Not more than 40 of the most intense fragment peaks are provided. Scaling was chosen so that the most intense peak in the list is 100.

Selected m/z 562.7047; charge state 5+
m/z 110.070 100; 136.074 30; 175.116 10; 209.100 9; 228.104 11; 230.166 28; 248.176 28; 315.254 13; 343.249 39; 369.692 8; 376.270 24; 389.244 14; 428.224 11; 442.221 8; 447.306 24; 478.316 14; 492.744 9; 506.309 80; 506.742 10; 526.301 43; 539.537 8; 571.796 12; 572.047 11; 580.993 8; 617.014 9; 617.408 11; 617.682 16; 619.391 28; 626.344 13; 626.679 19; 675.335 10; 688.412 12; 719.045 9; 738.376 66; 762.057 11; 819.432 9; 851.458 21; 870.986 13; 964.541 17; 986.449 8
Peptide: (tmt)-LYISQESDK(tmt)DAHLIPDHTIR, firm
Mods: a TMT 6/10/11-plex tag on the N-terminus and a TMT 6/10/11-plex tag on K9 | Elemental formula: C119[13C]8H203N31[15N]2O38 | Theoretical neutral mass: 2808.5176 Da | Error: -10.8 ppm | Share of listed intensity explained: 67% | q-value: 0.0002 | Source protein: Phosphatidylinositol 4-kinase alpha (Pi4ka, E9Q3L2) | Species: Mus musculus | Order not fixed by the main ion series: S4-D10, A11-H12, P15-D16, T18-I19
Labelled peaks:
| m/z | ion |
|---|---|
| 175.116 | y1 |
| 389.244 | y3 |
| 526.301 | y4 |
| 738.376 | y6 |
| 369.692 | y6++ |
| 851.458 | y7 |
| 964.541 | y8 |
| 343.249 | b1 |
| 506.309 | b2 |
| 619.391 | b3 |
| 819.432 | b10++ |
| 688.412 | b4-H2O |
| 315.254 | a1 |
| 478.316 | a2 |
| 209.100 | int(AH) |
| 675.335 | int(SDK(tmt)D) |
| 110.070 | Imm-H |
| 136.074 | Imm-Y |
| 230.166 | intact tag |

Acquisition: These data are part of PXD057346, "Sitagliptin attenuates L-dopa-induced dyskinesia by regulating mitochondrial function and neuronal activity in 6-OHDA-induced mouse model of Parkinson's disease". The sample material stems from Mus musculus. Recorded for this sample: run type: fraction series; material: striatum; mixed conditions: vehicle + L-dopa and sitagliptin + L-dopa; fraction: fraction 11. Digestion: trypsin. Mass spectrometer Orbitrap Exploris 240, fragmentation HCD.